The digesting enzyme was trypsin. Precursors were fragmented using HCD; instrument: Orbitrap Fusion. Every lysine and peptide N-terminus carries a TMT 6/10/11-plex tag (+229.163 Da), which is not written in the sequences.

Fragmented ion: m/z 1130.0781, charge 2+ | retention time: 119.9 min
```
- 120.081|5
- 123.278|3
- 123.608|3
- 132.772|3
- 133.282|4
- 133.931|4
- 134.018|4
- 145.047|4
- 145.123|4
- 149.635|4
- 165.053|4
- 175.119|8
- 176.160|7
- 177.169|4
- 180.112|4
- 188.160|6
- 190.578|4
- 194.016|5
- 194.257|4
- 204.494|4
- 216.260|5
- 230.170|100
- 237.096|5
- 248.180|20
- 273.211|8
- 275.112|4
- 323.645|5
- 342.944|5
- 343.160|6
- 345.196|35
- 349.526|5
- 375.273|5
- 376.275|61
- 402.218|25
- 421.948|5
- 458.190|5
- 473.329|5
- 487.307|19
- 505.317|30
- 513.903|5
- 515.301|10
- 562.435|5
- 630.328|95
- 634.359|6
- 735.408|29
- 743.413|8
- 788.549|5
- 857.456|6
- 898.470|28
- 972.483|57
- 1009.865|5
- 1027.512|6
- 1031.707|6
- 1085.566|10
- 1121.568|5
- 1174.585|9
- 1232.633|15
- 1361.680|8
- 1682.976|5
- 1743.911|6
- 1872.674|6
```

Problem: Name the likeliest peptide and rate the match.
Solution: DGIDINDLFEYTEEK (99%)

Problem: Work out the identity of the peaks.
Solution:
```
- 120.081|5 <Imm-F>
- 123.278|3 <unknown>
- 123.608|3 <unknown>
- 132.772|3 <unknown>
- 133.282|4 <unknown>
- 133.931|4 <unknown>
- 134.018|4 <unknown>
- 145.047|4 <unknown>
- 145.123|4 <unknown>
- 149.635|4 <unknown>
- 165.053|4 <unknown>
- 175.119|8 <unknown>
- 176.160|7 <unknown>
- 177.169|4 <unknown>
- 180.112|4 <unknown>
- 188.160|6 <unknown>
- 190.578|4 <unknown>
- 194.016|5 <unknown>
- 194.257|4 <unknown>
- 204.494|4 <unknown>
- 216.260|5 <unknown>
- 230.170|100 <intact tag>
- 237.096|5 <unknown>
- 248.180|20 <unknown>
- 273.211|8 <unknown>
- 275.112|4 <unknown>
- 323.645|5 <unknown>
- 342.944|5 <unknown>
- 343.160|6 <internal DIN>
- 345.196|35 <b1+>
- 349.526|5 <unknown>
- 375.273|5 <unknown>
- 376.275|61 <y1+>
- 402.218|25 <b2+>
- 421.948|5 <unknown>
- 458.190|5 <internal DIND>
- 473.329|5 <unknown>
- 487.307|19 <a3+>
- 505.317|30 <y2+>
- 513.903|5 <unknown>
- 515.301|10 <b3+>
- 562.435|5 <unknown>
- 630.328|95 <b4+>
- 634.359|6 <y3+>
- 735.408|29 <y4+>
- 743.413|8 <b5+>
- 788.549|5 <unknown>
- 857.456|6 <b6+>
- 898.470|28 <y5+>
- 972.483|57 <b7+>
- 1009.865|5 <unknown>
- 1027.512|6 <y6+>
- 1031.707|6 <unknown>
- 1085.566|10 <b8+>
- 1121.568|5 <precursor-NH3++>
- 1174.585|9 <y7+>
- 1232.633|15 <b9+>
- 1361.680|8 <b10+>
- 1682.976|5 <unknown>
- 1743.911|6 <unknown>
- 1872.674|6 <unknown>
```

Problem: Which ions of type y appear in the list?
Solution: y1, y2, y3, y4, y5, y6 and y7.